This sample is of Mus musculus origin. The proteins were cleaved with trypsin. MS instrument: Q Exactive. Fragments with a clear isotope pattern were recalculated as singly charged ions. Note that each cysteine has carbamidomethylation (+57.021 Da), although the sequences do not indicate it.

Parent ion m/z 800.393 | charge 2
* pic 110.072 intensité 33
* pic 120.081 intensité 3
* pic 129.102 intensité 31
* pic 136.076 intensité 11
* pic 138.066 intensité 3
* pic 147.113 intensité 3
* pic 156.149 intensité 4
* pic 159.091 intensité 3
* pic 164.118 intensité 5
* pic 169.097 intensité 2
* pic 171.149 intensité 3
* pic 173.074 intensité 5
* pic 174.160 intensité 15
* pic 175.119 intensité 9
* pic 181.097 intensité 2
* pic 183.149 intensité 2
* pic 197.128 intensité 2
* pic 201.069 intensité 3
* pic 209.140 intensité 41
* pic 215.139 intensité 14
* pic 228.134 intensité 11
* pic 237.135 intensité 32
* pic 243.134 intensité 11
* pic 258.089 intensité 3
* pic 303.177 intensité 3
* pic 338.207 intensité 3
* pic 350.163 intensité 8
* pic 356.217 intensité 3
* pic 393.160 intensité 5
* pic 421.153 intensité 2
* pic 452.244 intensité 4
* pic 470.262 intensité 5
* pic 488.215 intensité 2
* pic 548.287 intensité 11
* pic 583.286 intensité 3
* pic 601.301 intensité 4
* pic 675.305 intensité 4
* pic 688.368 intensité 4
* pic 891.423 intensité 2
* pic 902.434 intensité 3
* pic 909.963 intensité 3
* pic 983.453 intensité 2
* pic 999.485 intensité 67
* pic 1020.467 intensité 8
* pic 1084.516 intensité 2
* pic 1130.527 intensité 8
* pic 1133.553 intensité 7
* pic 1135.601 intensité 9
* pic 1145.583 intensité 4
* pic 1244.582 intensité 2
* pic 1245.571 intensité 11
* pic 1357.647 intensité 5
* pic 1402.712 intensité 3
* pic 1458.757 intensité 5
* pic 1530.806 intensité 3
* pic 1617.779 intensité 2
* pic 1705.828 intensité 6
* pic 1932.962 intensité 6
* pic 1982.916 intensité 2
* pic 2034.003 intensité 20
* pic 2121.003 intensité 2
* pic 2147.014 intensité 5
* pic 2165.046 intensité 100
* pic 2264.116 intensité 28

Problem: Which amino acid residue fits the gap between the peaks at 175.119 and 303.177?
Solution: The gap is 128.058, which matches glutamine (Q), residue mass 128.059.

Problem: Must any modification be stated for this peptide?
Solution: The answer is no.

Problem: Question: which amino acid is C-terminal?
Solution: Arginine, written R.

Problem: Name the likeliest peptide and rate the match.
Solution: EILNMPNLNEEQR, probability 99%

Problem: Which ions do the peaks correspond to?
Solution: 175.119 is y(1)+; 215.139 is a(2)+; 243.134 is b(2)+; 303.177 is y(2)+; 338.207 is b(3)-H2O+; 356.217 is b(3)+; 470.262 is b(4)+; 583.286 is b(5)-H2O+; 601.301 is b(5)+; 675.305 is y(5)+; 902.434 is y(7)+; 999.485 is y(8)+; 1130.527 is y(9)+; 1357.647 is y(11)+

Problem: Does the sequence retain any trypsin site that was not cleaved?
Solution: No.

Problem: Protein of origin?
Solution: Immunoglobulin G-binding protein A (spa, P38507, Staphylococcus aureus), residues 110 to 122.